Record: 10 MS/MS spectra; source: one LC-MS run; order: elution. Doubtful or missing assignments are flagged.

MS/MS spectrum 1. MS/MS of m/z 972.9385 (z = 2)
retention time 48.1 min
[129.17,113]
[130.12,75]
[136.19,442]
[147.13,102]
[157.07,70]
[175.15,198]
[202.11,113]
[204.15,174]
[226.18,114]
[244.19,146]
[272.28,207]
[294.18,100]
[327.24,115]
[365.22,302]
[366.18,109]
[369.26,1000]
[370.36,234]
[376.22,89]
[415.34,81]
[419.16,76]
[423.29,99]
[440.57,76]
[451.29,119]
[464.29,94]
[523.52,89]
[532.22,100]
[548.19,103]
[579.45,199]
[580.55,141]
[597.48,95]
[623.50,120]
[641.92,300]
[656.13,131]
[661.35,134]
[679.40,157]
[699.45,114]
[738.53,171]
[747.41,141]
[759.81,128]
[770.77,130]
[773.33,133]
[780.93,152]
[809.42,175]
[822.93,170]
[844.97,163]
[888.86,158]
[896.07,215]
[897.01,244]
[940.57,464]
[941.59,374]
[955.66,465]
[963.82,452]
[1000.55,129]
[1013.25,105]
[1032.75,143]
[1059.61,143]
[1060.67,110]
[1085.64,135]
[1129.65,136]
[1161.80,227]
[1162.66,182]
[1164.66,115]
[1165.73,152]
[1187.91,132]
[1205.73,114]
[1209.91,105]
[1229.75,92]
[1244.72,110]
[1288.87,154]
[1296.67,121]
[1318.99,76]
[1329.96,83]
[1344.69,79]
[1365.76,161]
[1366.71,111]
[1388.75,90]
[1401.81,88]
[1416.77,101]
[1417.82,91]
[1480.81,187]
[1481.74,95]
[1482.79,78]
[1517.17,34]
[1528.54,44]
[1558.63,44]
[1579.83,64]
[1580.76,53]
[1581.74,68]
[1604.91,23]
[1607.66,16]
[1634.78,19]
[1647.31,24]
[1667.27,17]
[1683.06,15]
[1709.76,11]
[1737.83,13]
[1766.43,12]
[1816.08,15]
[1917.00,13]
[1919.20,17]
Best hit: NSYVDGM[+15.9949]YGTTC[+57.0215]PIPPR as its M+1 isotope
Probability correct: 0.99
Modified residues: oxidation on M7 and carbamidomethylation on C12
Calculated mass: 1942.8553 Da
Fragment ions:
ion	m/z
immonium Y	136.19
y1-H2O	157.07
y1	175.15
b2	202.11
y2	272.28
b3	365.22
y3	369.26
y3 M+1	370.36
b4	464.29
y5 or b5	579.45
y8	941.59
precursor-H2O++	963.82
y10	1161.80
y10 M+1	1162.66
b11	1205.73
y12	1365.76
y12 M+1	1366.71
y13	1480.81
y13 M+1	1481.74
b14-NH3	1558.63
y14	1579.83
y14 M+1	1580.76

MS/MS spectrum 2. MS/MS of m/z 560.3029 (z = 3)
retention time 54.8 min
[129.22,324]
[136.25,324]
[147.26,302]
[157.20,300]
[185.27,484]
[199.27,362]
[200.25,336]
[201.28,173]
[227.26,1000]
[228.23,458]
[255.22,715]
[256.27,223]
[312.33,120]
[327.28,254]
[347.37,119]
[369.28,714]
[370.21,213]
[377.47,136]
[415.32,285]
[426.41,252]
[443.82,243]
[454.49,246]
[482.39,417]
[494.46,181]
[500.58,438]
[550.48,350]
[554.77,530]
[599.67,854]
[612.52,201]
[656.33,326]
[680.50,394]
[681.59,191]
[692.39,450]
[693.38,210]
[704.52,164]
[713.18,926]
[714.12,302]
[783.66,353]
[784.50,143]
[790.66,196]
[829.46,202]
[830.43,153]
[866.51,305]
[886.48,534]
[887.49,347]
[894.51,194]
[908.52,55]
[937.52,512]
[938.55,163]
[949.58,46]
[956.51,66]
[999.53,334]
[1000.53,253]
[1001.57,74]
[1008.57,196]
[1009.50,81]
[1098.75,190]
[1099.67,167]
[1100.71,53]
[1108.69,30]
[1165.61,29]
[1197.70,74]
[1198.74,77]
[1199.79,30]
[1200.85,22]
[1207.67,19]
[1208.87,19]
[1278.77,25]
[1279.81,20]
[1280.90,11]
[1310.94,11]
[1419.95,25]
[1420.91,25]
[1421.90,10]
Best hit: [+26.0157]-VENIVVIGHSAC[+57.0215]GGIK
Probability correct: 0.85
Other candidates: other 0.15
Modified residues: an acetaldehyde adduct on the N-terminus and carbamidomethylation on C12
Calculated mass: 1677.8872 Da
Fragment ions:
ion	m/z
y1-H2O	129.22
y1	147.26
a2	227.26
b2	255.22
b3	369.28
b3 M+1	370.21
y8++	415.32
y9++	443.82
b4	482.39
b9++	494.46
y10++	500.58
precursor-H2O+++	554.77
y12++	599.67
y13++	656.33
b6	680.50
b6 M+1	681.59
y7	692.39
y7 M+1	693.38
y14++	713.18
y8	829.46
y9	886.48
y9 M+1	887.49
y10	999.53
y10 M+1	1000.53
y11	1098.75
y11 M+1	1099.67
y12	1197.70
y13	1310.94
b14	1419.95
b14 M+1	1420.91

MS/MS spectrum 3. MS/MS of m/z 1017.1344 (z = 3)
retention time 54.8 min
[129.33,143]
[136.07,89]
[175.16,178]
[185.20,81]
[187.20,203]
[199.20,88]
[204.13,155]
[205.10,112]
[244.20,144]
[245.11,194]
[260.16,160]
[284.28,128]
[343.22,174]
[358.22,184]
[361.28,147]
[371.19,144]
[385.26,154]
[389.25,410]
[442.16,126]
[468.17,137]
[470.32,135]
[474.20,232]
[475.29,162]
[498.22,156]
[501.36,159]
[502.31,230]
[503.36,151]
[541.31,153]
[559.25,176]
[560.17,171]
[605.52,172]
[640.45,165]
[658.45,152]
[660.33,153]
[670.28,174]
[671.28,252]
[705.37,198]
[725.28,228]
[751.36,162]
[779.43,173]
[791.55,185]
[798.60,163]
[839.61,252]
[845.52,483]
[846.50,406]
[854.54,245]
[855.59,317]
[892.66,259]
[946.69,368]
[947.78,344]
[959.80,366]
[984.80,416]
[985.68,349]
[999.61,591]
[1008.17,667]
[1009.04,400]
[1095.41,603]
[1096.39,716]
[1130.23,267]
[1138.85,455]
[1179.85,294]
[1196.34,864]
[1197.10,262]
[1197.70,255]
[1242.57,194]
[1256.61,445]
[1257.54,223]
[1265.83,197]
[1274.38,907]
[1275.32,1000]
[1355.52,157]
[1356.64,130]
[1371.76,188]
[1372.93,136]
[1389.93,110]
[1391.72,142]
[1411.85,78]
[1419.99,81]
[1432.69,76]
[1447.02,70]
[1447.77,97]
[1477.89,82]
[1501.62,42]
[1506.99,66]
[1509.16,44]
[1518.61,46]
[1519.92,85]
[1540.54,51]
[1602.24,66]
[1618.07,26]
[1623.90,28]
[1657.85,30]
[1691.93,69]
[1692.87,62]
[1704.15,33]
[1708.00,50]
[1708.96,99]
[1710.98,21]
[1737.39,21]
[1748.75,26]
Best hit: SGDEIGVDSPVTSNPM[+15.9949]NASTVQETFANHK as its M+1 isotope
Probability correct: 0.50
Other candidates: SGDEIGVDSPVTSNPM[+15.9949]NASTVQETFAN[+0.9840]HK 0.30; other 0.20
The extra dalton could be deamidation or an isotope peak.
Fragment ions (best match):
ion	m/z
b3	260.16
y2	284.28
b4-H2O	371.19
b4	389.25
a5	474.20
b5	502.31
b6-H2O	541.31
b6	559.25
b7	658.45
y17++	946.69
y20++	1095.41
y21++	1138.85
y22++	1196.34
y24++	1274.38

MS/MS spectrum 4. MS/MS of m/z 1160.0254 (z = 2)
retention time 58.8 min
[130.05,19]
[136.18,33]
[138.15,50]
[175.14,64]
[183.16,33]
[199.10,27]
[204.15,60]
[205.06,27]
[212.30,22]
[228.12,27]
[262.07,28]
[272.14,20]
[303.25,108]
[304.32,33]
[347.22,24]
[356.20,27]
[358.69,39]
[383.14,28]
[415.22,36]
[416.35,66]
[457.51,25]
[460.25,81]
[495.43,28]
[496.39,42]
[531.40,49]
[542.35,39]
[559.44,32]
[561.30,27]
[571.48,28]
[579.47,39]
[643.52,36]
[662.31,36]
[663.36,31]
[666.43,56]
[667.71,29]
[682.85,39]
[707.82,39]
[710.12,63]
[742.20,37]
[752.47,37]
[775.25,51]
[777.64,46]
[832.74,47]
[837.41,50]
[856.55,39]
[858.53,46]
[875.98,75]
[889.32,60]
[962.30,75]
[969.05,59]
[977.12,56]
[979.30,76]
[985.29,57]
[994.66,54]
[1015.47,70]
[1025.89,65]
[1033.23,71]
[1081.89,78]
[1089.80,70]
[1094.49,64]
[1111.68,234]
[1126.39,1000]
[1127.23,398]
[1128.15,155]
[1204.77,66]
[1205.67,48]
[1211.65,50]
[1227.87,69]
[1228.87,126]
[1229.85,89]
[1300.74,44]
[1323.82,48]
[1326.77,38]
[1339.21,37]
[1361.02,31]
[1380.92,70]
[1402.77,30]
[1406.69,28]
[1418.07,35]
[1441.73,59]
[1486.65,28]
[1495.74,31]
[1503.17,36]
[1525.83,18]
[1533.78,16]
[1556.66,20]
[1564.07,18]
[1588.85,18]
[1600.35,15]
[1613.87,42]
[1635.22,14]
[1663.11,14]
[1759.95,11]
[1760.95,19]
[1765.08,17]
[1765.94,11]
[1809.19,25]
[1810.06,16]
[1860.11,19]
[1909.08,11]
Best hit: GVVGM[+15.9949]VFGDN[+0.9840]QSSNEDSYIQR
Probability correct: 0.65
Other candidates: GVVGM[+15.9949]VFGDNQSSNEDSYIQR as its M+1 isotope 0.10; GVVGM[+15.9949]VFGDNQ[+0.9840]SSNEDSYIQR 0.05; other 0.20
The extra dalton could be deamidation or an isotope peak.
Fragment ions (best match):
ion	m/z
immonium Y	136.18
y1	175.14
y2	303.25
y3	416.35
b5	460.25
a6	531.40
b6	559.44
y4	579.47
y5	666.43
y9-NH3	1094.49
y9	1111.68
y11	1326.77
y12	1441.73
y13	1556.66
y14	1613.87

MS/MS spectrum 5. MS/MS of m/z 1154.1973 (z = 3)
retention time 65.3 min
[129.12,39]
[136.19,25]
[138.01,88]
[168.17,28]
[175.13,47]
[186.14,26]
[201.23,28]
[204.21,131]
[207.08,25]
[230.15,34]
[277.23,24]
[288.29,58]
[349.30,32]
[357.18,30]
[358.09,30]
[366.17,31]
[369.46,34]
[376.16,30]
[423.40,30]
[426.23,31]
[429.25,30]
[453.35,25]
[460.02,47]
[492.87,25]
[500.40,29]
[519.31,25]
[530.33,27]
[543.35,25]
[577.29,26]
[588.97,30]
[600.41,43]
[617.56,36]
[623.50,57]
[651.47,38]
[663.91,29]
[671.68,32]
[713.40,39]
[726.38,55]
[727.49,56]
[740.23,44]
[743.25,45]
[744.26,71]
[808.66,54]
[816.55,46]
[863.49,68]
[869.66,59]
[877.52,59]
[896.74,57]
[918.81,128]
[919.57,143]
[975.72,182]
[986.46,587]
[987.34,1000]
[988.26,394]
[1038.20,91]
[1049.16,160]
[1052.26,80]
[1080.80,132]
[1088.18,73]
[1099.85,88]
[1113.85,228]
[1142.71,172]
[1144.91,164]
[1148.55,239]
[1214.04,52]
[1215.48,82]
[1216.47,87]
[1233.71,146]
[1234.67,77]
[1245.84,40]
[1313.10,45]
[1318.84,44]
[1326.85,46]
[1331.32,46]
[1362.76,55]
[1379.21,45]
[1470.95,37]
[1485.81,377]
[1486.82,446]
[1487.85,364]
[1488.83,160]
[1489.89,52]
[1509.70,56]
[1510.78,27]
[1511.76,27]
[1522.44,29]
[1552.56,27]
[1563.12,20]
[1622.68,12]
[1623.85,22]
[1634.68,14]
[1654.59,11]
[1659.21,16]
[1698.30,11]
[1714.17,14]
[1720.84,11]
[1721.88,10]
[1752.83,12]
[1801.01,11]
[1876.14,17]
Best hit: YGHYENIRPDSFQ[+0.9840]TQIFEGPDTDTETEIR as its M+1 isotope
Probability correct: 0.30
Other candidates: YGHYENIRPDSFQTQ[+0.9840]IFEGPDTDTETEIR as its M+1 isotope 0.30; YGHYENIRPDSFQTQIFEGPDTDTETEIR as its M+2 isotope 0.25
The extra dalton could be deamidation or an isotope peak.
Fragment ions (best match):
ion	m/z
y1	175.13
y2	288.29
b3	358.09
y10++	588.97
b10++	623.50
y7	863.49
b7	877.52
b15++	919.57
b16++ or b25-H2O+++	975.72
b17++	1049.16
y27+++	1080.80
y28+++	1099.85
b18++	1113.85
b19++	1142.71
y21++	1214.04
y11-H2O	1215.48
y11-NH3	1216.47
y11	1233.71
y11 M+1	1234.67
y12	1362.76
y13	1509.70
y13 M+1	1510.78
b26++	1522.44
y14	1622.68

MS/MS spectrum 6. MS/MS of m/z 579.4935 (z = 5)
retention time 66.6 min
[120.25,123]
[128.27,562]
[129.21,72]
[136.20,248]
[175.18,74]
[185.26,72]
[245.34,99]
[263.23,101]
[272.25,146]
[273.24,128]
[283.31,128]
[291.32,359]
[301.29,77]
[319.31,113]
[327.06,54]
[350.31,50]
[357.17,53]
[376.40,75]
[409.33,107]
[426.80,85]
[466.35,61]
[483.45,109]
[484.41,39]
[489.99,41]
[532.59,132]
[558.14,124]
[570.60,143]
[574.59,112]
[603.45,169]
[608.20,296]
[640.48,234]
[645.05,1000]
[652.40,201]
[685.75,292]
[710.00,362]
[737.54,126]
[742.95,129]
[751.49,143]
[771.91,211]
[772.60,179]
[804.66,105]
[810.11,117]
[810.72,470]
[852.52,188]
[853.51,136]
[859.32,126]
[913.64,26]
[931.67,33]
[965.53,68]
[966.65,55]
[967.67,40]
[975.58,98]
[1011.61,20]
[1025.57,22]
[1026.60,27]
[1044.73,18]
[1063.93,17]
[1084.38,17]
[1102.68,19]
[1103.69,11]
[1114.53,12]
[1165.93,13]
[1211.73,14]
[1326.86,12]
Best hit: [+42.0106]-LYFDSVGHYSRPDVLHLTVNEHPR
Probability correct: 0.85
Other candidates: other 0.15
Modified residues: acetylation on the N-terminus
Calculated mass: 2892.4307 Da
Fragment ions:
ion	m/z
immonium F	120.25
a1	128.27
immonium Y	136.20
y1	175.18
y2	272.25
a2	291.32
b2-H2O	301.29
b2	319.31
y5++	327.06
y6++	376.40
y3	409.33
y7++	426.80
b3	466.35
y16+++	645.05
y5	652.40
y18+++	710.00
y19+++	742.95
y6	751.49
y20+++	771.91
y7	852.52
y22+++	859.32
y23+++	913.64
y8	965.53
y17-H2O++	1026.60
y9	1102.68
y9 M+1	1103.69
b10	1211.73

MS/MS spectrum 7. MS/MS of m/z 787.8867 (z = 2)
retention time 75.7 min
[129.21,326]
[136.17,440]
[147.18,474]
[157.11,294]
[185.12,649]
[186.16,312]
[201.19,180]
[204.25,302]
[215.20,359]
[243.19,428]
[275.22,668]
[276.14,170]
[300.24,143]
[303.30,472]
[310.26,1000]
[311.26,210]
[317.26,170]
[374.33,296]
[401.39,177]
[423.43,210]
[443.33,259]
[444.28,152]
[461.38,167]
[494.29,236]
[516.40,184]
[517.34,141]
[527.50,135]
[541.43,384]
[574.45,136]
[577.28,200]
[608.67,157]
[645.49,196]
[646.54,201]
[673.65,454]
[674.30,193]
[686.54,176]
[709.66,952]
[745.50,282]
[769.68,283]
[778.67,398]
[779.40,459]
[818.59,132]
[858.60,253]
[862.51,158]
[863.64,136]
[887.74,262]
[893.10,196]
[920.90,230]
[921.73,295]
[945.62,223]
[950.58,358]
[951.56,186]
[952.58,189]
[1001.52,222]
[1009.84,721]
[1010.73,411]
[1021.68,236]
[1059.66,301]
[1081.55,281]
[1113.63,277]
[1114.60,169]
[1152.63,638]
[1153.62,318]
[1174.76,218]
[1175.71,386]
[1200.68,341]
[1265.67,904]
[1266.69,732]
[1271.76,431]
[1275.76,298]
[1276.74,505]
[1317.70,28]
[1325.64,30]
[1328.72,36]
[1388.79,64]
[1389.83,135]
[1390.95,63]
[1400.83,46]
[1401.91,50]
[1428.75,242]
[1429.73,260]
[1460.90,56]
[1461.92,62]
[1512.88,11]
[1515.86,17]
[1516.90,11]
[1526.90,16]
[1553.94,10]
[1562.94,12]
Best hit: no peptide assigned

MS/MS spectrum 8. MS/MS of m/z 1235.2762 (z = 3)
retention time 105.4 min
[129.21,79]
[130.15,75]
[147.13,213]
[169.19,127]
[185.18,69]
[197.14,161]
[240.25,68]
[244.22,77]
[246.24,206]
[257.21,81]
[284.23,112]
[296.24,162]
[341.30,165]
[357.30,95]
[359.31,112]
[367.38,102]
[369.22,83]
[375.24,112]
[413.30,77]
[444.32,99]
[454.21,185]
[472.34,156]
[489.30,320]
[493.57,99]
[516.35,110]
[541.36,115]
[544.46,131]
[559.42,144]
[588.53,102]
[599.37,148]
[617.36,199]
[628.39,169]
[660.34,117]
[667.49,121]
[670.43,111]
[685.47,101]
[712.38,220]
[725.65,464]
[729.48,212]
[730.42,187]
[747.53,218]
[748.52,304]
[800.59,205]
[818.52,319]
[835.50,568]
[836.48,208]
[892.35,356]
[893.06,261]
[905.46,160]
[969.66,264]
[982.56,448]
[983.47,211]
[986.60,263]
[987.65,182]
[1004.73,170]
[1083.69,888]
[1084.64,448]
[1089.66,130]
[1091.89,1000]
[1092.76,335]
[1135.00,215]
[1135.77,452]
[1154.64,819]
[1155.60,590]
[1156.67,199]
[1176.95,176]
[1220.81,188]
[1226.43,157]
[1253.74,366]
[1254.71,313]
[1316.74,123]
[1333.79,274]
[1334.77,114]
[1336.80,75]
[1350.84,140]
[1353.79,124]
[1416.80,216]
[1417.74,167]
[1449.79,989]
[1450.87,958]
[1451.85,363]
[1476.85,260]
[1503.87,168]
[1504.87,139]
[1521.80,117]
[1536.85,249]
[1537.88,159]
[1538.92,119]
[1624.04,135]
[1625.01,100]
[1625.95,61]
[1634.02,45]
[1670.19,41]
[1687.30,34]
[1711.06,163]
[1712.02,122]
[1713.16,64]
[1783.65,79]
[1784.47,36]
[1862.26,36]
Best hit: QQEFTLASVTDLTSPSSSLSSSPVVATFSC[+57.0215]VNEVK as its M+1 isotope
Probability correct: 0.99
Modified residues: carbamidomethylation on C30
Calculated mass: 3701.7982 Da
Fragment ions:
ion	m/z
y1	147.13
b2-NH3	240.25
y2	246.24
b2	257.21
y3-H2O	357.30
b3-NH3	369.22
y3	375.24
y4-NH3	472.34
y4	489.30
b4-NH3	516.35
y5	588.53
b5-NH3	617.36
y13++	725.65
b6-H2O	729.48
b6	747.53
y6	748.52
b7-H2O	800.59
b7	818.52
y7	835.50
y7 M+1	836.48
b8	905.46
y8	982.56
y8 M+1	983.47
b9-H2O	986.60
b9-H2O M+1	987.65
b9	1004.73
y9	1083.69
y9 M+1	1084.64
y21++	1091.89
y10	1154.64
y10 M+1	1155.60
b11	1220.81
y11	1253.74
y11 M+1	1254.71
b12-NH3	1316.74
b12	1333.79
b13-H2O	1416.80
y13	1449.79
y13 M+1	1450.87
b14-H2O	1503.87
b14-H2O M+1	1504.87
b14	1521.80
y14	1536.85
y14 M+1	1537.88
y15	1624.04
y15 M+1	1625.01
y16	1711.06
y16 M+1	1712.02

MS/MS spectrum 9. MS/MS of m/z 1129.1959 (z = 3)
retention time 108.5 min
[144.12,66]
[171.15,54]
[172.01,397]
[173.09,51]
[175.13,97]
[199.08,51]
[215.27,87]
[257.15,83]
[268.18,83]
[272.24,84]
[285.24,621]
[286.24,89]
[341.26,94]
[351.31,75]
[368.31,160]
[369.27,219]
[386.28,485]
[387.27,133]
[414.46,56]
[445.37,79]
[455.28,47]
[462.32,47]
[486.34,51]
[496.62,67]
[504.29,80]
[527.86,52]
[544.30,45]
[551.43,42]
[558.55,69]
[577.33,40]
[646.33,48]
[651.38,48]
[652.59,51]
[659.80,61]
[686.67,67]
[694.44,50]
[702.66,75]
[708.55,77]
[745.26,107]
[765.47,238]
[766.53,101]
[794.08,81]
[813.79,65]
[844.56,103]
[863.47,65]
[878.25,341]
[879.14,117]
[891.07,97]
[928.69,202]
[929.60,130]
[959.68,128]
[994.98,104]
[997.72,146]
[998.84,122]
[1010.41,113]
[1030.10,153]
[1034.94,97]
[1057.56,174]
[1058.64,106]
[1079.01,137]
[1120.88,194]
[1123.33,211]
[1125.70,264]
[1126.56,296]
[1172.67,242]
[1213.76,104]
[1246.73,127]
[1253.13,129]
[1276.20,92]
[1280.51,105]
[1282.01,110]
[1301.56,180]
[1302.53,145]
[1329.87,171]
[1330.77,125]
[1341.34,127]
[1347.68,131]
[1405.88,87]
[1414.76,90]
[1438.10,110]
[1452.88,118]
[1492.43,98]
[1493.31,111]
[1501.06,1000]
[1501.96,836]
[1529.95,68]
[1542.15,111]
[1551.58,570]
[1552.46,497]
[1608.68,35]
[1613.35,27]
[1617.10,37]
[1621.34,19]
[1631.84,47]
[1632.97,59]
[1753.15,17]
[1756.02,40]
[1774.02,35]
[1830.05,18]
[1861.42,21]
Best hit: NGITPFVTVFHW[+15.9949]DTPQDLEDEYGGFLSER
Probability correct: 0.40
Other candidates: NGITP[+15.9949]FVTVFHWDTPQDLEDEYGGFLSER 0.20; NGITPFVTVFH[+15.9949]WDTPQDLEDEYGGFLSER 0.10; other 0.30
The fragments leave the site open.
Fragment ions (best match):
ion	m/z
a2	144.12
b2	172.01
y1	175.13
a3	257.15
b3-NH3	268.18
b3	285.24
b4-H2O	368.31
b4-NH3	369.27
b4	386.28
b4 M+1	387.27
y4-H2O	486.34
y4	504.29
y5	651.38
y7	765.47
y7 M+1	766.53
y15++	878.25
y16++	928.69
y9	1057.56
precursor-H2O+++	1123.33
y10	1172.67
b11	1213.76
y11	1301.56
y11 M+1	1302.53
y12	1414.76
y25++	1501.06
b27++ or y26-H2O++	1542.15
y26++	1551.58
b14	1631.84
b14 M+1	1632.97

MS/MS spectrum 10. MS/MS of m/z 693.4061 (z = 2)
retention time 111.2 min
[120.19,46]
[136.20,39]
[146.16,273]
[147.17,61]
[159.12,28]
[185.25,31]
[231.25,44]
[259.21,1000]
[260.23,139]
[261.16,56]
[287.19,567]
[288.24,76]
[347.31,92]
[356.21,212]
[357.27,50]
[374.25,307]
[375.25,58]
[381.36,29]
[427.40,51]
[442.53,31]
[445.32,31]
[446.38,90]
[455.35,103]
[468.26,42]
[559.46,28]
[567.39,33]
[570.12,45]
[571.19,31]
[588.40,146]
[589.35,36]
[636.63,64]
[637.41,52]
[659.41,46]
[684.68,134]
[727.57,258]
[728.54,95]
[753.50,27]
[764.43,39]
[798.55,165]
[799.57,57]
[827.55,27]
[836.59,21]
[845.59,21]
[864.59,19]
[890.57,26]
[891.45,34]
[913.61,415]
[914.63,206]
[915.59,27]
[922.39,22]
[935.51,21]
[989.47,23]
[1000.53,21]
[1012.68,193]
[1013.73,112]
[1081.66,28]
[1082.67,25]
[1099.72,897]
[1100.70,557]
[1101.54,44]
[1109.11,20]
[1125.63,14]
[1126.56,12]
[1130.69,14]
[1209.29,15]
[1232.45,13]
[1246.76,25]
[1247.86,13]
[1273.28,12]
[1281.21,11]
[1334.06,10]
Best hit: [+26.0157]-IFSVDAPAIVSLK
Probability correct: 0.40
Other candidates: other 0.60
Fragment ions:
ion	m/z
immonium F	120.19
y1	147.17
a2	259.21
y2	260.23
b2	287.19
y3	347.31
b3-H2O	356.21
b3	374.25
b3 M+1	375.25
a4	445.32
y4	446.38
b4-H2O	455.35
y5	559.46
b5	588.40
b5 M+1	589.35
b6	659.41
precursor-H2O++	684.68
y7	727.57
y7 M+1	728.54
y8	798.55
b8	827.55
y9	913.61
y9 M+1	914.63
y10	1012.68
y10 M+1	1013.73
y11-H2O	1081.66
y11	1099.72
y11 M+1	1100.70
y12	1246.76
y12 M+1	1247.86

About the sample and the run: Sample from Arabidopsis thaliana. Sample conditions: material: seedlings; time: 10 days old. Digestion enzyme: trypsin. Spectra were acquired on Orbitrap Fusion. Fragment masses are of low resolution, good to about 0.5 m/z.